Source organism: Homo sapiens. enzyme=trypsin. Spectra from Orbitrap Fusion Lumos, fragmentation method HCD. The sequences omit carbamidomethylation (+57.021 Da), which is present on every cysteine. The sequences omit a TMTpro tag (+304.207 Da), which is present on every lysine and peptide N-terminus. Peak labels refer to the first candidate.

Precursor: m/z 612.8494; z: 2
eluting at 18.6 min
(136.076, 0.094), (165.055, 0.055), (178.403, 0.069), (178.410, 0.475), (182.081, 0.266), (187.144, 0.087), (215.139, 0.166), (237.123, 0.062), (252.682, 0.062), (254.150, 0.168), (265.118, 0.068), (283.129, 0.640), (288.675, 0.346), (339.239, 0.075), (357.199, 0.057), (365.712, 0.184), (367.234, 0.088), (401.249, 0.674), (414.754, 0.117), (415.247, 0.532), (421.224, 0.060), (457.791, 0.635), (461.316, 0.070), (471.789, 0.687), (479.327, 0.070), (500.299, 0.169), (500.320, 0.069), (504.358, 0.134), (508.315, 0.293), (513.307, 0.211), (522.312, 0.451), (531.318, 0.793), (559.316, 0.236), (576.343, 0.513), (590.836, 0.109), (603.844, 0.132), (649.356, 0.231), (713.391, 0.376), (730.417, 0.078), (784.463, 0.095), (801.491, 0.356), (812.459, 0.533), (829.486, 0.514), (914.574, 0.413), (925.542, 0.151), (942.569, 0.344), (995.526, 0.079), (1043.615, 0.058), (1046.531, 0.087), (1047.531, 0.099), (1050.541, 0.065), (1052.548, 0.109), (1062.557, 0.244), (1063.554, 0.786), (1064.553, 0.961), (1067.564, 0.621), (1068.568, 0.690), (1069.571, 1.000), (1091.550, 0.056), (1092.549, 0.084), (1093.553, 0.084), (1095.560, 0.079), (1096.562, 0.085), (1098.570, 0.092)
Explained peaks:
- 182.081: y1 +Y
- 283.129: y2 +T
- 649.356: y6
- 461.316: b1 +R
- 576.343: b2 +D
- 730.417: b4 +PG
- 365.712: b4^2+
- 829.486: b5 +V
- 415.247: b5^2+
- 942.569: b6 +I
- 471.789: b6^2+
- 1043.615: b7 +T
- 522.312: b7^2+
- 265.118: y2-H2O
- 559.316: b2-NH3
- 713.391: b4-NH3
- 357.199: b4-NH3^2+
- 812.459: b5-NH3
- 925.542: b6-NH3
- 513.307: b7-H2O^2+
- 801.491: a5
- 914.574: a6
- 603.844: parent-H2O^2+
- 254.150: PGV internal
- 367.234: PGVI internal
- 136.076: immonium Y
Sequence: RDPGVITY [99%]
Monoisotopic mass: 1223.6835 Da; Precursor error: +0.6 ppm; Intensity explained: 43%; Bond coverage: 6 of 7; Protein's organism: Homo sapiens; Neutral mass: 1223.684 Da; Peptide ends: one end was not made by the enzyme; Residues whose order the peaks leave open: P3-G4